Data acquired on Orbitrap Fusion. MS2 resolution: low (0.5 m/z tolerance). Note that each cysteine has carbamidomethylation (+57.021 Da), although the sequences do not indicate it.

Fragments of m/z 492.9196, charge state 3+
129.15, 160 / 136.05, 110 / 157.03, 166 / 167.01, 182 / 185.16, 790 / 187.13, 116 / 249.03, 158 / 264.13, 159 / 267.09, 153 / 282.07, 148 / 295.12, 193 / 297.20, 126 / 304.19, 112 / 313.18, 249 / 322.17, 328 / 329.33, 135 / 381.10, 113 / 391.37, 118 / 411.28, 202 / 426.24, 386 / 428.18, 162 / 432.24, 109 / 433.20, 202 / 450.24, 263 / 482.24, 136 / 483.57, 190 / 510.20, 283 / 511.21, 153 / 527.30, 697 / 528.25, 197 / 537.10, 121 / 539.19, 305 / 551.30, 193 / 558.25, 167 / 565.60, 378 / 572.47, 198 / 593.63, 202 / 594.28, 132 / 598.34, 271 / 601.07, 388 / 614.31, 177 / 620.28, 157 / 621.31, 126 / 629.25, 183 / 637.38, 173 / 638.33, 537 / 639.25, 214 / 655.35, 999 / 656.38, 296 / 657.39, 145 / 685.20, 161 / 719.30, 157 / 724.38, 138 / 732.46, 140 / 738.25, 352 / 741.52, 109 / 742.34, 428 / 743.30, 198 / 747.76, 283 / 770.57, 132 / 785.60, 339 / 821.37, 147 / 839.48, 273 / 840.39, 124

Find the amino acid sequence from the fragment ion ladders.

The precursor has m/z 492.9196 and charge 3+, which gives a neutral mass of 1475.737 Da.

y series from the C-terminal end, starting value H2O + H+ (19.018):
y(n) 185.16: +166.14 = residues not identified by this step
y(n) 313.18: +128.02 = K/Q
y(n) 426.24: +113.06 = L/I
y(n) 527.30: +101.06 = T
y(n) 598.34: +71.04 = A
y(n) 655.35: +57.01 = G
y(n) 742.34: +86.99 = S
y(n) 839.48: +97.14 = P
Final y -> MH+: 637.26 = residues not identified by this step

For the b series, read from the N-terminus and start from a proton (1.007):
b(n) 381.10: +380.09 = residues not identified by this step
b(n) 510.20: +129.10 = E

Joining the ladders at b 510.20 and y 839.48: 128.07 = K/Q

These steps get as far as {380.09}E(K/Q)PSGATL(K/Q){166.14}, leaving the gaps open. I and L are not distinguished.

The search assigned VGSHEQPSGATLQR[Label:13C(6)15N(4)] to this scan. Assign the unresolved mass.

The gap of 380.09 is VGSH, calculated 380.181.
The gap of 166.14 is R[Label:13C(6)15N(4)], calculated 166.109.
Peptide mass: 1475.736 Da (calculated).

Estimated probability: 0.99
Fragment ions:
ion	m/z
y1	185.16
y2-H2O	295.12
y2	313.18
b4	381.10
y3	426.24
a5	482.24
b5	510.20
y4	527.30
y4 iso1	528.25
y5	598.34
b6-H2O	620.28
y6-H2O	637.38
y6	655.35
y6 iso1	656.38
y7	742.34
y7 iso1	743.30
y8	839.48
y8 iso1	840.39